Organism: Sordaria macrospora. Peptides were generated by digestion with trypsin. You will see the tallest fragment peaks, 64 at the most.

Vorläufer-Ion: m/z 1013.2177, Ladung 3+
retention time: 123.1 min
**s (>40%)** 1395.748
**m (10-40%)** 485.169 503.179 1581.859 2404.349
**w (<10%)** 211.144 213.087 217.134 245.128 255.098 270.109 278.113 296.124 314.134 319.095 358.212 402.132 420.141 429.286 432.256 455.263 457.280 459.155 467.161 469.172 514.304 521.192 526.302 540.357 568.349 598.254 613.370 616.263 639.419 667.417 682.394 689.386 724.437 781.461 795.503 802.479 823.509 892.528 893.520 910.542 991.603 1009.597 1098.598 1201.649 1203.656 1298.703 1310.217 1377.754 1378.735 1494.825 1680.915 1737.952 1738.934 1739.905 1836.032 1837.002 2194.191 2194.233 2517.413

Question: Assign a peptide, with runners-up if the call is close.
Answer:
* [+42.0106]-M[+15.9949]ETTLPLPFLVGVSVPPGLNDIKEGLSR: 99%

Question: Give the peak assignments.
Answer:
- 432.256: y4
- 689.386: y6 +KE
- 802.479: y7 +I
- 1201.649: y11
- 1298.703: y12 +P
- 1395.748: y13 +P
- 1494.825: y14 +V
- 1581.859: y15 +S
- 1680.915: y16 +V
- 1737.952: y17 +G
- 2194.233: y21
- 2404.349: y23 +PL
- 2517.413: y24 +L
- 319.095: b2 +[+42.0106]-M[+15.9949]E
- 420.141: b3 +T
- 521.192: b4 +T
- 1739.905: b16
- 1837.002: b17 +P
- 245.128: y2-17
- 358.212: y3-17
- 1377.754: y13-18
- 1378.735: y13-17
- 255.098: b2-64
- 402.132: b3-18
- 503.179: b4-18
- 616.263: b5-18
- 211.144: internal-LP
- 455.263: internal-PLPF
- 457.280: internal-PFLV
- 514.304: internal-PFLVG
- 568.349: internal-PLPFL
- 613.370: internal-PFLVGV
- 667.417: internal-PLPFLV

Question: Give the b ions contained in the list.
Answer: b2, b3, b4, b16 and b17.

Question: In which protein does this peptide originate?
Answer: Histidine biosynthesis trifunctional protein (SMACR_02870, A0A8S8ZWA6), residues 1 to 28.